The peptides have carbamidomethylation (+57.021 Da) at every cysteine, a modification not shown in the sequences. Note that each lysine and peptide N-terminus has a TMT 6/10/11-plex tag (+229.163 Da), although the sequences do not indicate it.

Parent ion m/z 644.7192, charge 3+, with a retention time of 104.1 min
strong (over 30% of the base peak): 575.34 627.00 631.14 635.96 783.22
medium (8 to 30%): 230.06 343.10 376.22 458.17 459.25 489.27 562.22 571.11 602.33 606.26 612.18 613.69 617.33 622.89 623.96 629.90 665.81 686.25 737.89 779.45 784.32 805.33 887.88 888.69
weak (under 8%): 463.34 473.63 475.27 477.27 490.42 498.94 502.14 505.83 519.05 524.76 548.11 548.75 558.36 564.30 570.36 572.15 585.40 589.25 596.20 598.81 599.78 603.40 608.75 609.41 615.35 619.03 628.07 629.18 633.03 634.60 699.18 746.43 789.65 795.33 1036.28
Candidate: LDLPDLPLSDILK with a sodium ion in place of a proton (+21.982 Da) (unlocalised) [90%]
Observed mass: 1931.136 Da
Annotation:
y1	376.22
y2	489.27
y3	602.33
y8(2+)	575.34
y11(2+)	737.89
y12(2+)	795.33
b1	343.10
b2	458.17
b5	783.22
b10(2+)	665.81
y3-NH3	585.40
y9-H2O(2+)	623.96
b2 iso1	459.25
y3 iso1	603.40
b5 iso1	784.32

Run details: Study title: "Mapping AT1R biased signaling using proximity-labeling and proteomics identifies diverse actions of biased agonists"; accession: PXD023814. The sample was prepared from Homo sapiens. Conditions of this sample: material: cells (streptavidin-enriched proximity-labeled proteins); genotype: doxycycline-inducible AT1R-APEX overexpression; extract: biotin-streptavidin enrichment; method: TMT multiplexed labeling, Orbitrap. Cleaved with trypsin. These are CID spectra. Fragment masses are of low resolution, good to about 0.5 m/z.